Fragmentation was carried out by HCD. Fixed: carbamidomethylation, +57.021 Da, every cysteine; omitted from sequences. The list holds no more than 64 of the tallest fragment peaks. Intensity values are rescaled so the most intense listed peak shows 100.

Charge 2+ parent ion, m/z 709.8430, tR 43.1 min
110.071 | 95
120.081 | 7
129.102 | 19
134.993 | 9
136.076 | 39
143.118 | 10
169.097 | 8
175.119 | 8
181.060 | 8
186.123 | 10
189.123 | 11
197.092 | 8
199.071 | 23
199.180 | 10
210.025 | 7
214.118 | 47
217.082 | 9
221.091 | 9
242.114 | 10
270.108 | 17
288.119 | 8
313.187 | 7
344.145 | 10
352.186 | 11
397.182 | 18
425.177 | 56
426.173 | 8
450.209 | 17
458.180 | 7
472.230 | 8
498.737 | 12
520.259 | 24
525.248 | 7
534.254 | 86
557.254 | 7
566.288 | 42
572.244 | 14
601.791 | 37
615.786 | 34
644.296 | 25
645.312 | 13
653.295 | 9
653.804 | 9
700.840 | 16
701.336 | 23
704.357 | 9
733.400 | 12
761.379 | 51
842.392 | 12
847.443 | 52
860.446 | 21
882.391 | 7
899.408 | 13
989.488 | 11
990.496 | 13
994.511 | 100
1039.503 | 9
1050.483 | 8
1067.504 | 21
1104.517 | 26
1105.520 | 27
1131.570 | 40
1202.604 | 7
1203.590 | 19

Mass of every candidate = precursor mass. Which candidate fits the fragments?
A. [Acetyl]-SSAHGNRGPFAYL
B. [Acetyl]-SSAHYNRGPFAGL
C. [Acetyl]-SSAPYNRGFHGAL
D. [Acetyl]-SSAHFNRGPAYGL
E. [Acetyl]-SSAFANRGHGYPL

Selected: D, [Acetyl]-SSAHFNRGPAYGL. Counting the matched b and y ions gives 9 for A, 11 for B, 7 for C, 20 for D and 7 for E.

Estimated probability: 0.99
Ions assigned: 110.071 Imm-H; 120.081 Imm-F; 136.076 Imm-Y; 169.097 int. PA; 189.123 y2; 199.071 b2-H2O; 217.082 b2; 221.091 int. YG; 270.108 b3-H2O; 288.119 b3; 352.186 y3; 397.182 a4; 425.177 b4; 450.209 b8++; 498.737 b9++; 525.248 b10-H2O++; 534.254 b10++; 566.288 y10++; 572.244 b5; 615.786 b11++; 644.296 b12++; 700.840 prec-H2O++; 701.336 prec-NH3++; 733.400 y7; 842.392 b7; 847.443 y8; 882.391 b8-NH3; 899.408 b8; 994.511 y9; 1039.503 a10; 1050.483 b10-NH3; 1067.504 b10; 1131.570 y10; 1202.604 y11